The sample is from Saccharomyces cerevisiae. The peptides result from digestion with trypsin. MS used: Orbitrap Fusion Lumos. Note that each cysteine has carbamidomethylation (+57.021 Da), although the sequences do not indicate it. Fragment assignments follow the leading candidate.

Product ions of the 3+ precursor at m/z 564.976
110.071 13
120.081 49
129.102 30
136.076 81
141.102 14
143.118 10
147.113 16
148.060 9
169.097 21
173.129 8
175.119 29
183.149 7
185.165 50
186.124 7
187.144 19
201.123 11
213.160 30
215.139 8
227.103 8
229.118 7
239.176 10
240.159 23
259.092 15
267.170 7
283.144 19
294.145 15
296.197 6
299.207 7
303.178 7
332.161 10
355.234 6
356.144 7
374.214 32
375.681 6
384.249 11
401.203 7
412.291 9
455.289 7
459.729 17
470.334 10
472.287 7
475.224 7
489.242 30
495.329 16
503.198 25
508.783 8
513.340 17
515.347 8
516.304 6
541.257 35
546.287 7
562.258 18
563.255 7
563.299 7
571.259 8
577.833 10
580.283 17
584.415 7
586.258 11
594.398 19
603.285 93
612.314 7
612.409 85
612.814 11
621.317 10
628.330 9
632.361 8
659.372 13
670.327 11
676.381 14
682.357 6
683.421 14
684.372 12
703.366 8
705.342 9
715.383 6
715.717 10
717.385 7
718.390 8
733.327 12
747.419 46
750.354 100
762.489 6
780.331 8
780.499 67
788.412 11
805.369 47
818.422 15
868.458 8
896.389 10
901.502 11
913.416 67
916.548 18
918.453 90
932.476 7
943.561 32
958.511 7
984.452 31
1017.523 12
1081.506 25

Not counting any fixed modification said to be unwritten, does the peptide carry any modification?
Nope.

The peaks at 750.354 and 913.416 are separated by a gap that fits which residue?
With a residue mass of 163.063, tyrosine (Y) matches the gap of 163.062.

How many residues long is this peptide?
A total of 15 residues.

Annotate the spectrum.
175.12 y1 +R | 303.18 y2 +Q | 374.21 y3 +A | 489.24 y4 +D | 603.29 y5 +N | 750.35 y6 +F | 375.68 y6^2 | 913.42 y7 +Y | 984.45 y8 +A | 1081.51 y9 +P | 541.26 y9^2 | 299.21 b3 +KAV | 412.29 b4 +I | 513.34 b5 +T | 612.41 b6 +V | 355.23 b7^2 +P | 780.50 b8 +A | 943.56 b9 +Y | 472.29 b9^2 | 586.26 y5-17 | 733.33 y6-17 | 896.39 y7-17 | 141.10 b3-18^2 | 495.33 b5-18 | 594.40 b6-18 | 762.49 b8-18 | 584.42 a6 | 169.10 internal PA | 173.13 internal TV-28 | 185.17 internal VI-28 | 187.14 internal IT-28 | 201.12 internal TV | 213.16 internal VI | 215.14 internal IT | 332.16 internal PAY | 120.08 imm. F | 136.08 imm. Y

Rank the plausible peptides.
KAVITVPAYFNDAQR 0.99

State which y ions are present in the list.
y1, y2, y3, y4, y5, y6, y7, y8 and y9.